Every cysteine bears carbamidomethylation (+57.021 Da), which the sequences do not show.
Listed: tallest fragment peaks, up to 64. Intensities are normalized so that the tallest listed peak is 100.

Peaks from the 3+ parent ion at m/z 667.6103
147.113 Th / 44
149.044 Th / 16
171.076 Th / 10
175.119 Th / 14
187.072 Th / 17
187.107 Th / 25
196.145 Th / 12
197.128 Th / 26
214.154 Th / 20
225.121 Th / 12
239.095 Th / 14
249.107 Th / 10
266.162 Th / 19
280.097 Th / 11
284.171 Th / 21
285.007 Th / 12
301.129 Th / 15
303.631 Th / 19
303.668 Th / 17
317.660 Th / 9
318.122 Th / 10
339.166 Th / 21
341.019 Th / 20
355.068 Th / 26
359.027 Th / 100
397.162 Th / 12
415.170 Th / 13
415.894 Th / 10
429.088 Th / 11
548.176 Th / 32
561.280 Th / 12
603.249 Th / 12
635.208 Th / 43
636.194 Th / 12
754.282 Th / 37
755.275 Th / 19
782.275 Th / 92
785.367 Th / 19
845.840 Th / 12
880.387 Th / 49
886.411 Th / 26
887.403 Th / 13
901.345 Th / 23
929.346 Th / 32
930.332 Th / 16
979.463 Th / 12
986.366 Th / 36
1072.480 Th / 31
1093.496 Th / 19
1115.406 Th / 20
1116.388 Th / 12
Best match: no reliable match

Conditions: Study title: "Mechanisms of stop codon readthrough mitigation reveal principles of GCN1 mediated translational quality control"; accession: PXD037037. Organisms in this study: Caenorhabditis elegans and Homo sapiens. Cleaved with trypsin. The measurements used Q Exactive HF as the mass spectrometer and HCD for fragmentation.